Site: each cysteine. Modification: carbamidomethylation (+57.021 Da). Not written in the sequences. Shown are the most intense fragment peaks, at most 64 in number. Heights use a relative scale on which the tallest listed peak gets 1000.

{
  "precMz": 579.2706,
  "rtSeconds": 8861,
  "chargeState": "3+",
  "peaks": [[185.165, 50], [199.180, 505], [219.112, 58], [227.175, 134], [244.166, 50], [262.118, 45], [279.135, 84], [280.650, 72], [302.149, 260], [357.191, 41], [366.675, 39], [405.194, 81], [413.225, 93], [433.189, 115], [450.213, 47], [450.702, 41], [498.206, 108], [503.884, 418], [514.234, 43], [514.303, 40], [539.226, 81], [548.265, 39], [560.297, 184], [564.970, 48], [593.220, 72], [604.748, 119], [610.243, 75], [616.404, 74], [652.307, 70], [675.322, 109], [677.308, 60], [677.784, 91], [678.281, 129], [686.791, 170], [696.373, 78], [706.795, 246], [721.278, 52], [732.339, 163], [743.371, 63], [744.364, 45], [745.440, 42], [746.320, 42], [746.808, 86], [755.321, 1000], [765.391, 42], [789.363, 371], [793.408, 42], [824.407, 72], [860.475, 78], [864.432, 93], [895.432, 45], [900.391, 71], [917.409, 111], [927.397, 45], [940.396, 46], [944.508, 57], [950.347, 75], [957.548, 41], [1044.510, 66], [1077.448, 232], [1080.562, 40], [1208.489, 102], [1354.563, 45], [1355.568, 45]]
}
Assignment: IIPGFMCQGGDFTRH
Assignment confidence: firm
Formula: C76H114N22O21S2 | Precursor mass error: -4.1 ppm | Matched intensity: 69% | Cleavages seen: 11 of 14
Fragment annotation: 199.180 a2+; 227.175 b2+; 280.650 y4++; 302.149 internal PGF; 366.675 y6++; 413.225 y3+; 433.189 internal PGFM; 450.213 y8-H2O++; 450.702 y8-NH3++; 503.884 y13+++; 539.226 y9++; 560.297 y4+; 593.220 internal PGFMC; 604.748 y10++; 675.322 y5+; 678.281 y11++; 706.795 y12++; 721.278 internal PGFMCQ; 732.339 y6+; 746.320 y13-H2O++; 746.808 y13-NH3++; 755.321 y13++; 789.363 y7+; 900.391 y8-NH3+; 917.409 y8+; 1077.448 y9+; 1208.489 y10+; 1355.568 y11+

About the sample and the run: Sample origin: Homo sapiens. Sample conditions: material: cell lysate tryptic digest; method: 1D RP UHPLC-MS/MS, 360 min gradient. Fragmented by HCD.